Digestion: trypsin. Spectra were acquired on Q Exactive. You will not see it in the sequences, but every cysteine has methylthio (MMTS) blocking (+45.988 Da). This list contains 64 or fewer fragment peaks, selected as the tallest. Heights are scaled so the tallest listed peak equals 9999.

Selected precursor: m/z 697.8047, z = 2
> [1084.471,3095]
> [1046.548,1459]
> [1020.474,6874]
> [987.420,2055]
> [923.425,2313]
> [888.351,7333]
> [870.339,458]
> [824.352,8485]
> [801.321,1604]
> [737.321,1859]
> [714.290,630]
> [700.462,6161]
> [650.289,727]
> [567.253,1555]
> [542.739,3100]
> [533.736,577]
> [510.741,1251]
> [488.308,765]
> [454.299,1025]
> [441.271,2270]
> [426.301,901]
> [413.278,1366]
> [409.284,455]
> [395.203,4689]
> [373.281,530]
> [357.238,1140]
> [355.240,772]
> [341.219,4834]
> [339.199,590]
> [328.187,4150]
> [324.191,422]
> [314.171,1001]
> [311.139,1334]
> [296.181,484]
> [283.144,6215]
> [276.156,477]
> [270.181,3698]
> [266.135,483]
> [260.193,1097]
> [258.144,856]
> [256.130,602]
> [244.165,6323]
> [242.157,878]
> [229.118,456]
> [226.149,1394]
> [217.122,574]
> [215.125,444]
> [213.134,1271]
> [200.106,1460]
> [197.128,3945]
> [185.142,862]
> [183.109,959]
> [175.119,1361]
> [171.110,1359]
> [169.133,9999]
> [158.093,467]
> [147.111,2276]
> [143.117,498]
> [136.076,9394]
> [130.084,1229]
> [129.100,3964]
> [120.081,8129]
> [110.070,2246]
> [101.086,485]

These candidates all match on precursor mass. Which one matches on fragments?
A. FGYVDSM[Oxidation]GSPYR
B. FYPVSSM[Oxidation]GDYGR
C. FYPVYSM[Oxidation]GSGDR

Option: B; peptide: FYPVSSM[Oxidation]GDYGR.

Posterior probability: 0.99
Peak assignments: immonium Y (136.08); y8-CH4SO (824.35); immonium F (120.08); y8 (888.35); y10-CH4SO (1020.47); a2 (283.14); y3 (395.20); y10++ (542.74); y10 (1084.47); y9-CH4SO (923.43); y9 (987.42); y7-CH4SO (737.32); y7 (801.32); y5 (567.25); y1 (175.12); b2 (311.14); y10-CH4SO++ (510.74); y6-CH4SO (650.29); y6 (714.29); y10-H2O++ (533.74); y1-NH3 (158.09); y8-H2O (870.34)